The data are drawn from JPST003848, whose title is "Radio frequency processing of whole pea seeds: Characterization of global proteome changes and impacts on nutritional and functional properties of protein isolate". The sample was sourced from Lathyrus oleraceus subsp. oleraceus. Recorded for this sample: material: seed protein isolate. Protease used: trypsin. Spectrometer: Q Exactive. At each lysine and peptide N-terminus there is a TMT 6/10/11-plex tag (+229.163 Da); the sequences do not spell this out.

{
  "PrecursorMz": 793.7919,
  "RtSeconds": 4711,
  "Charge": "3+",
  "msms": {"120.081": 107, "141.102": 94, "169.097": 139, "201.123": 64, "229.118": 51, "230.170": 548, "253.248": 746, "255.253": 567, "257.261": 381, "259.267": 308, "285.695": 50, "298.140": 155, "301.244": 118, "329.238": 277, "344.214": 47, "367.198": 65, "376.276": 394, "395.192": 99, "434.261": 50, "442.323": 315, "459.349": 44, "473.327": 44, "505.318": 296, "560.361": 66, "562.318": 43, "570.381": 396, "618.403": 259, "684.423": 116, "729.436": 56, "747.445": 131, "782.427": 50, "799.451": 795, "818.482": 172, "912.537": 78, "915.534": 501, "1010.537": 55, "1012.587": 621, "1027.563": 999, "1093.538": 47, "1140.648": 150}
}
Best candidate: VLQNDIDLLNPPAELEK [99%]
Precursor error: +3.2 ppm
Matched intensity: 73%
Bonds covered: 15 of 16
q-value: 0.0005
Measured neutral mass: 2378.354 Da
Termini: one end was not made by the enzyme
Order not shown by the fragments: L9-N10
Annotated peaks: {"141.102": "internal PA-CO", "169.097": "internal PA", "201.123": "internal DI-CO", "229.118": "internal DI", "230.170": "tag ion", "298.140": "internal PAE", "301.244": "a1", "329.238": "b1", "376.276": "y1", "395.192": "internal PPAE", "442.323": "b2", "505.318": "y2", "570.381": "b3", "618.403": "y3", "684.423": "b4", "729.436": "y4-H2O", "747.445": "y4", "782.427": "b5-NH3", "799.451": "b5", "818.482": "y5", "912.537": "b6", "915.534": "y6", "1010.537": "b7-NH3", "1012.587": "y7", "1027.563": "b7", "1140.648": "b8"}